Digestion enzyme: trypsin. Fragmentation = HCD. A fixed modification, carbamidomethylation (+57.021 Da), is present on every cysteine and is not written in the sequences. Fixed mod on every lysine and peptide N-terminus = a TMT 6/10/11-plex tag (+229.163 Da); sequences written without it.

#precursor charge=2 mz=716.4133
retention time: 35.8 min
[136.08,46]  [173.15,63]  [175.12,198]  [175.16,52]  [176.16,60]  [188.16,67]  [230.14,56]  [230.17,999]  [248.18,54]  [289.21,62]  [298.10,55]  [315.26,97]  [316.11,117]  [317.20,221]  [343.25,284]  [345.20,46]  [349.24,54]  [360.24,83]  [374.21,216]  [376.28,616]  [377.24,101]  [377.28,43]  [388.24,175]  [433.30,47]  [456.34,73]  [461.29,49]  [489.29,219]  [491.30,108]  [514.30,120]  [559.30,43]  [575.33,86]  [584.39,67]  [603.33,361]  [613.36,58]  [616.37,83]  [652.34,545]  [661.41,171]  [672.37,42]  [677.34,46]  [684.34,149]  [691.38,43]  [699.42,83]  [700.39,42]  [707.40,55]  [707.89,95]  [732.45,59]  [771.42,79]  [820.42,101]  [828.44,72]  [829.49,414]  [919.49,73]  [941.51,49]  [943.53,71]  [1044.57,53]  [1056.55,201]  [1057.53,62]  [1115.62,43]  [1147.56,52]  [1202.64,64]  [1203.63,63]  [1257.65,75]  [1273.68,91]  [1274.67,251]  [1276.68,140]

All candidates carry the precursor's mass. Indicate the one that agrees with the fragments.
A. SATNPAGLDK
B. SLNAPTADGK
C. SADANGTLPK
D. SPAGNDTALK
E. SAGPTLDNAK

(A)
Matched b and y ions per candidate: 17 for A, 5 for B, 6 for C, 4 for D and 6 for E.

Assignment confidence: high
Peaks accounted for: 230.17 [whole tag] | 289.21 [a1] | 317.20 [b1] | 360.24 [a2] | 376.28 [y1] | 388.24 [b2] | 461.29 [a3] | 489.29 [b3] | 491.30 [y2] | 575.33 [a4] | 603.33 [b4] | 661.41 [y4] | 700.39 [b5] | 707.40 [prec-H2O++] | 707.89 [prec-NH3++] | 732.45 [y5] | 771.42 [b6] | 828.44 [b7] | 829.49 [y6] | 941.51 [b8] | 943.53 [y7] | 1044.57 [y8] | 1056.55 [b9] | 1115.62 [y9]